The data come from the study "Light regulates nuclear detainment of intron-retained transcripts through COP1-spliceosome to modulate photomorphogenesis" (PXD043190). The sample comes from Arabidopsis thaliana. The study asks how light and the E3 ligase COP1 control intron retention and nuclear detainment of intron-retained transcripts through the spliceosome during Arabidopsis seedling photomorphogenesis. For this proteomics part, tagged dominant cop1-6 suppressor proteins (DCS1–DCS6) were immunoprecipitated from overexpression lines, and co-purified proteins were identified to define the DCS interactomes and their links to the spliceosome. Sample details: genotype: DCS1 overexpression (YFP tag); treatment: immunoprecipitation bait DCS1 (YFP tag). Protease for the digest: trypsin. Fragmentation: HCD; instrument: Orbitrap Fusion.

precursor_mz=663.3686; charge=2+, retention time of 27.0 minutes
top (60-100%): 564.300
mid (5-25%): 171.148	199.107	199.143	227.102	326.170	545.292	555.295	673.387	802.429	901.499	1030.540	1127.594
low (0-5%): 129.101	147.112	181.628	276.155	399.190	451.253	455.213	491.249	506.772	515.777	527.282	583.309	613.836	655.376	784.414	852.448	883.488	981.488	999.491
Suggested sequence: VVPEVEKPATEK, firm
Mods: none | Elemental formula: C59H100N14O20 | Matched intensity: 96% | Bonds covered: 9 of 11 | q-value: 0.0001 | Cleavage: one end was not made by the enzyme | Residues whose order the peaks leave open: P8-T10
Peaks accounted for:
y1-H2O	129.101
y1	147.112
a2	171.148
int(PE-CO)	199.107
b2	199.143
int(PE)	227.102
y2	276.155
int(VPE)	326.170
int(PATE)	399.190
y8^2	451.253
int(PEVE)	455.213
y9-H2O^2	506.772
y9^2	515.777
y5-H2O	527.282
y5	545.292
y10-H2O^2	555.295
y10^2	564.300
int(PEVEK)	583.309
y11^2	613.836
y6-H2O	655.376
y6	673.387
y7-H2O	784.414
y7	802.429
y8-H2O	883.488
y8	901.499
y9	1030.540
y10	1127.594